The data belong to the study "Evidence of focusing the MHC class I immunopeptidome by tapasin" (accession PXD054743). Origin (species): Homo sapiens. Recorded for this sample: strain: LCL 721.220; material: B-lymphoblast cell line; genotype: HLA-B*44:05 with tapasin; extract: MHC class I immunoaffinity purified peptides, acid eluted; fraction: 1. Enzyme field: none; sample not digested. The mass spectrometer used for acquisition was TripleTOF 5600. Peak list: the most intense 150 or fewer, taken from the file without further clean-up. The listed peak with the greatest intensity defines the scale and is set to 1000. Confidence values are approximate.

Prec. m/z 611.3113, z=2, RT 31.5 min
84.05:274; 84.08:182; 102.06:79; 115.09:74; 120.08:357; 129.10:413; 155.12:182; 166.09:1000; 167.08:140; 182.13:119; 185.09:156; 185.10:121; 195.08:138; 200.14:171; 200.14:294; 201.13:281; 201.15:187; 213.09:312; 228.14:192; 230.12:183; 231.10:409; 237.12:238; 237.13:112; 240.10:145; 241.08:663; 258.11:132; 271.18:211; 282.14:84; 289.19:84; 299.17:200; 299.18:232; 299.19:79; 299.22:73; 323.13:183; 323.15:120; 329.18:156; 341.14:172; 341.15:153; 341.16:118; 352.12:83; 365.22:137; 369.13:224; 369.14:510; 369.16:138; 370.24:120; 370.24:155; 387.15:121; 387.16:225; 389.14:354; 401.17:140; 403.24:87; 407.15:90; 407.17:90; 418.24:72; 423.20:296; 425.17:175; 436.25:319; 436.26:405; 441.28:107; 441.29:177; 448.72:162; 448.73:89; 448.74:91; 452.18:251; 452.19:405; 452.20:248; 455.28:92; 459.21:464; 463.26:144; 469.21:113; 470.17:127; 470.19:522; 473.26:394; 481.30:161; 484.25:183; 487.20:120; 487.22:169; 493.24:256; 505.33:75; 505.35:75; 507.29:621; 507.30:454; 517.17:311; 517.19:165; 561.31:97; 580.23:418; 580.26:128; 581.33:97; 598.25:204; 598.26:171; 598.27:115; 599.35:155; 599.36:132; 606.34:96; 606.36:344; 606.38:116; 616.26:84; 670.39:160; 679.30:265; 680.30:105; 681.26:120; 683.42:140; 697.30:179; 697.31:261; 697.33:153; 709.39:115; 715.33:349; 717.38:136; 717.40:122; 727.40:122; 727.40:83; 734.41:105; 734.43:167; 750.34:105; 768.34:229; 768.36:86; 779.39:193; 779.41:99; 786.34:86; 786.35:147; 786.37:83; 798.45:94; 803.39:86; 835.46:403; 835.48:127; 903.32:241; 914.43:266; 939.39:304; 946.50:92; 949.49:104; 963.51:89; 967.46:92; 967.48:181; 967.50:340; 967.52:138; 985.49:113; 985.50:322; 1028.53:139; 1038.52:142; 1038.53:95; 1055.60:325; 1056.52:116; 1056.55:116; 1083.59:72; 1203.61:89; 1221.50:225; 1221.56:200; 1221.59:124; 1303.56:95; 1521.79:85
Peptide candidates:
1. EEQTQVAKAAF, very high
Elemental formula: C53H84N14O19
Calculated mass: 1220.6037 Da
Intensity explained: 34%
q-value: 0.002
Source protein: N-terminal kinase-like protein (SCYL1, Q96KG9)
Residues: 55-65
Stretches of unproven order: K8-A9
Interpreted peaks: imm. F = 120.08, y1 = 166.09, a2 = 231.10, y2 = 237.12, b2-H2O = 241.08, internal AKA = 271.18, b3-H2O = 369.14, internal VAKA = 370.24, b3 = 387.15, y8^2+ = 418.24, y4 = 436.25, b8-H2O^2+ = 448.72, b4-H2O = 470.19, y9-H2O^2+ = 473.26, b9-H2O^2+ = 484.25, internal EQTQ = 487.22, b9^2+ = 493.24, y5 = 507.29, b5-H2O = 598.25, y6 = 606.36, b5 = 616.26, b6-H2O = 697.31, b6 = 715.33, y7-NH3 = 717.40, y7 = 734.41, b7-H2O = 768.34, b7 = 786.35, y8 = 835.46, y9-NH3 = 946.50, y9 = 963.51, b9-H2O = 967.48, b9 = 985.50, a10 = 1028.53, b10-H2O = 1038.52, b10 = 1056.52